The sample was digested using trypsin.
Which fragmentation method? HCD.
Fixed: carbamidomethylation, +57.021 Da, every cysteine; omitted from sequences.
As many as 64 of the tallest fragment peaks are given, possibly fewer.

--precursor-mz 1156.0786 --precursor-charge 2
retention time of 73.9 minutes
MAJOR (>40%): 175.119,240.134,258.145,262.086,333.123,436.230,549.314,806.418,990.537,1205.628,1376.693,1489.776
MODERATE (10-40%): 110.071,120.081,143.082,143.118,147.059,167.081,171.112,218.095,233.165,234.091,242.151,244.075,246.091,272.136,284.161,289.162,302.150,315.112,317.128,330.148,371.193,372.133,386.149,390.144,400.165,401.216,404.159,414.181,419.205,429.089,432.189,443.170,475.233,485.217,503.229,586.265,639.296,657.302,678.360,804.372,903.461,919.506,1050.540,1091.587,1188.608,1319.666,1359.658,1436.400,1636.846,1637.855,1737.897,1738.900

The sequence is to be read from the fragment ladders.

At charge 2+, a precursor m/z of 1156.0786 gives a neutral mass of 2310.143 Da.

The y ladder begins at 19.018 (water plus a proton) and is read from the C-terminus:
y1 175.119: +156.101 = R
y2 289.162: +114.043 = N
y3 436.230: +147.068 = F
y4 549.314: +113.084 = L/I
y5 678.360: +129.046 = E
y6 806.418: +128.058 = Q
y7 919.506: +113.088 = L/I
y8 990.537: +71.031 = A
y9 1091.587: +101.050 = T
y10 1205.628: +114.041 = N
y11 1319.666: +114.038 = N
y12 1376.693: +57.027 = G
y13 1489.776: +113.083 = L/I
y14 1636.846: +147.070 = F
y15 1737.897: +101.051 = T
Between the last y ion and the whole peptide (MH+): 573.25 = a gap, left open

Reading the b ions from the N-terminus, with a proton (1.007) as the start:
b(n) 432.189: +431.182 = a gap, left open
b(n) 503.229: +71.040 = A

The complement of y 1737.897 lies 71.03 from b 503.229: A

Result: [431.182]AATFLGNNTALQELFNR, incomplete where a mass is shown. L is written for L/I.

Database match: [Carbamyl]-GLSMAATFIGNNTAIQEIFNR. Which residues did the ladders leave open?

[Carbamyl]-GLSM weighs 431.184, for the gap of 431.182.
Total: 2310.143 Da calculated, 2310.143 Da from the precursor.

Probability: 99%
Matched peaks:
m/z 120.08: imm. F
m/z 143.08: int. AA
m/z 143.12: int. IG-CO
m/z 171.11: int. IG
m/z 175.12: y1
m/z 242.15: int. IQ
m/z 272.14: y2-NH3
m/z 289.16: y2
m/z 371.19: int. IQE
m/z 414.18: b4-H2O
m/z 419.21: y3-NH3
m/z 432.19: b4
m/z 436.23: y3
m/z 475.23: a5
m/z 485.22: b5-H2O
m/z 503.23: b5
m/z 549.31: y4
m/z 657.30: b7-H2O
m/z 678.36: y5
m/z 804.37: b8-H2O
m/z 806.42: y6
m/z 919.51: y7
m/z 990.54: y8
m/z 1091.59: y9
m/z 1188.61: y10-NH3
m/z 1205.63: y10
m/z 1319.67: y11
m/z 1359.66: y12-NH3
m/z 1376.69: y12
m/z 1489.78: y13
m/z 1636.85: y14
m/z 1637.86: y14 13C
m/z 1737.90: y15
m/z 1738.90: y15 13C